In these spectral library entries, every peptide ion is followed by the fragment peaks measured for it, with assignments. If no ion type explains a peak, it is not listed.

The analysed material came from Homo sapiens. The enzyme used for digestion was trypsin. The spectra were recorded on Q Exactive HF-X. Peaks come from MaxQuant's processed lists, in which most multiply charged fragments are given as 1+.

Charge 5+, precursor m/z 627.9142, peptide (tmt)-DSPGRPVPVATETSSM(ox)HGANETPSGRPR
```text
> (102.06 19%) (immonium E)
> (110.07 63%) (immonium H)
> (112.09 7%) (immonium R-NH3)
> (155.08 4%) (internal PG)
> (169.13 15%) (internal PV-CO)
> (175.12 12%) (y1)
> (185.09 3%) (internal SP)
> (195.09 8%) (internal HG)
> (197.13 6%) (internal PV)
> (213.09 3%) (internal TE-H2O)
> (230.17 19%) (intact tag)
> (231.10 4%) (internal TE)
> (272.17 15%) (y2)
> (326.68 3%) (y6-NH3^2)
> (345.20 10%) (b1)
> (432.23 7%) (b2)
> (468.27 4%) (y4-NH3)
> (555.30 7%) (y5-NH3)
> (572.33 4%) (y5)
> (652.35 20%) (y6-NH3)
> (669.38 36%) (y6)
> (742.41 19%) (b5)
> (770.43 32%) (y7)
> (822.43 4%) (b6-NH3)
> (910.53 9%) (a7)
> (938.53 44%) (b7)
> (1013.52 8%) (y9)
> (1035.58 6%) (b8)
> (1084.55 21%) (y10)
> (1106.66 18%) (a9)
> (1123.56 3%) (y11-H2O)
> (1134.65 39%) (b9)
> (1141.57 100%) (y11)
> (1177.69 14%) (a10)
> (1205.69 56%) (b10)
> (1261.61 10%) (y12-NH3)
> (1278.63 83%) (y12)
> (1278.74 8%) (a11)
> (1288.73 28%) (b11-H2O)
> (1306.74 31%) (b11)
> (1361.67 14%) (y13-CH4SO)
> (1407.78 12%) (a12)
> (1417.77 6%) (b12-H2O)
> (1432.69 3%) (b26^2)
> (1435.78 59%) (b12)
> (1448.71 4%) (y14-CH4SO)
> (1518.82 9%) (b13-H2O)
> (1535.74 16%) (y15-CH4SO)
> (1536.83 21%) (b13)
> (1595.87 5%) (a14)
> (1605.85 14%) (b14-H2O)
> (1623.86 18%) (b14)
> (1636.79 4%) (y16-CH4SO)
> (1682.90 14%) (a15)
> (1692.88 27%) (b15-H2O)
> (1710.89 24%) (b15)
> (1793.93 6%) (b16-CH4SO)
> (1930.99 5%) (b17-CH4SO)
```
Certainty: 99%

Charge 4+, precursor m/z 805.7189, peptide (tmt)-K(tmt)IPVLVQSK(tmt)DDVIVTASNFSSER
```text
> (101.07 6%) (immonium Q)
> (102.06 4%) (immonium E)
> (120.08 34%) (immonium F)
> (145.10 3%) (internal TA-CO)
> (158.09 3%) (y1-NH3)
> (169.13 7%) (internal PV-CO)
> (173.09 3%) (internal TA)
> (175.12 23%) (y1)
> (183.11 3%) (internal VT-H2O)
> (185.17 4%) (internal VL-CO)
> (197.13 7%) (internal PV)
> (201.12 3%) (internal VT)
> (202.08 2%) (internal SN)
> (213.16 3%) (internal VL)
> (216.10 3%) (internal QS)
> (228.13 4%) (internal VQ)
> (230.17 56%) (intact tag)
> (287.13 2%) (y2-NH3)
> (310.21 5%) (internal IPV)
> (374.17 3%) (y3-NH3)
> (391.19 3%) (y3)
> (478.23 5%) (y4)
> (559.43 17%) (a1)
> (587.43 43%) (b1)
> (625.30 5%) (y5)
> (672.52 46%) (a2)
> (675.35 4%) (internal SK(tmt)DD)
> (700.51 51%) (b2)
> (739.34 4%) (y6)
> (797.57 6%) (b3)
> (826.37 11%) (y7)
> (868.64 27%) (a4)
> (896.64 41%) (b4)
> (897.41 11%) (y8)
> (981.72 8%) (a5)
> (998.46 21%) (y9)
> (1009.72 43%) (b5)
> (1097.52 16%) (y10)
> (1108.79 19%) (b6)
> (1210.61 7%) (y11)
> (1236.85 9%) (b7)
> (1309.67 10%) (y12)
> (1424.70 5%) (y13)
> (1681.14 3%) (b9)
> (1796.17 10%) (b10)
> (1894.17 3%) (b11-NH3)
> (1911.19 100%) (b11)
> (1982.27 6%) (a12)
> (1984.03 5%) (y16)
> (2010.26 44%) (b12)
> (2095.07 4%) (y17-NH3)
> (2112.09 5%) (y17)
> (2123.35 30%) (b13)
> (2211.15 6%) (y18)
> (2222.42 11%) (b14)
> (2305.45 5%) (b15-H2O)
> (2323.46 2%) (b15)
> (2324.24 7%) (y19)
> (2520.36 11%) (y21)
> (3219.87 36%) (precursor)
```
Certainty: 99%

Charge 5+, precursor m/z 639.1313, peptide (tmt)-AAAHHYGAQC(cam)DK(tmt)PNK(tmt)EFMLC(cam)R
```text
> (101.07 3%) (immonium Q)
> (110.07 100%) (immonium H)
> (112.09 2%) (immonium R-NH3)
> (120.08 1%) (immonium F)
> (133.04 2%) (immonium C(cam))
> (136.08 7%) (immonium Y)
> (158.09 2%) (y1-NH3)
> (175.12 11%) (y1)
> (221.09 2%) (internal YG)
> (230.17 23%) (intact tag)
> (273.14 10%) (internal HY-CO)
> (273.21 2%) (a1)
> (301.13 8%) (internal HY)
> (301.21 4%) (b1)
> (318.12 3%) (y2-NH3)
> (335.15 1%) (y2)
> (344.25 2%) (a2)
> (350.20 1%) (b5-H2O^2)
> (372.25 14%) (b2)
> (415.29 6%) (a3)
> (443.28 45%) (b3)
> (448.23 1%) (y3)
> (552.35 22%) (a4)
> (579.27 1%) (y4)
> (580.34 57%) (b4)
> (689.41 14%) (a5)
> (717.40 16%) (b5)
> (726.34 4%) (y5)
> (852.47 3%) (a6)
> (855.39 1%) (y6)
> (880.47 3%) (b6)
> (937.49 4%) (b7)
> (1008.52 2%) (b8)
> (1136.58 2%) (b9)
> (1411.64 2%) (b11)
> (1423.74 14%) (y9)
> (1781.00 36%) (y10)
> (1896.02 1%) (y11)
> (2056.06 5%) (y12)
> (2166.09 2%) (y13-H2O)
> (2184.12 4%) (y13)
> (2255.16 6%) (y14)
> (2294.15 2%) (y15-H2O)
> (2312.18 46%) (y15)
> (2475.24 48%) (y16)
> (2612.30 13%) (y17)
> (2744.40 1%) (b18)
```
Certainty: 99%

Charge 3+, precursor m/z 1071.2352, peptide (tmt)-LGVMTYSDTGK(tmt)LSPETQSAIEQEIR
```text
> (136.08 5%) (immonium Y)
> (158.09 6%) (y1-NH3)
> (175.12 34%) (y1)
> (227.10 4%) (internal PE)
> (230.17 100%) (intact tag)
> (240.10 4%) (internal EQ-H2O)
> (258.11 4%) (internal EQ)
> (271.18 6%) (y2-NH3)
> (288.20 40%) (y2)
> (315.26 24%) (a1)
> (343.26 31%) (b1)
> (372.28 2%) (a2)
> (400.28 31%) (b2)
> (417.25 4%) (y3)
> (471.35 18%) (a3)
> (499.35 37%) (b3)
> (516.34 3%) (internal TGK(tmt))
> (545.31 20%) (y4)
> (602.39 3%) (a4)
> (630.39 21%) (b4)
> (674.35 10%) (y5)
> (713.42 2%) (b5-H2O)
> (731.43 13%) (b5)
> (787.43 5%) (y6)
> (858.47 7%) (y7)
> (866.50 4%) (a6)
> (894.50 7%) (b6)
> (945.50 12%) (y8)
> (981.53 5%) (b7)
> (1073.56 5%) (y9)
> (1096.56 32%) (b8)
> (1174.61 17%) (y10)
> (1197.61 3%) (b9)
> (1254.63 3%) (b10)
> (1382.71 3%) (y12-H2O)
> (1400.70 47%) (y12)
> (1469.74 4%) (y13-H2O)
> (1487.74 31%) (y13)
> (1583.89 17%) (a11)
> (1600.82 15%) (y14)
> (1611.89 45%) (b11)
> (1724.97 29%) (b12)
> (1784.01 14%) (a13)
> (1793.99 8%) (b13-H2O)
> (1812.00 41%) (b13)
> (1958.08 5%) (y15)
> (2010.11 4%) (a15)
> (2015.10 10%) (y16)
> (2038.10 14%) (b15)
> (2139.15 4%) (b16)
> (2354.23 7%) (b18)
> (2408.27 4%) (b19-NH3)
```
Certainty: 99%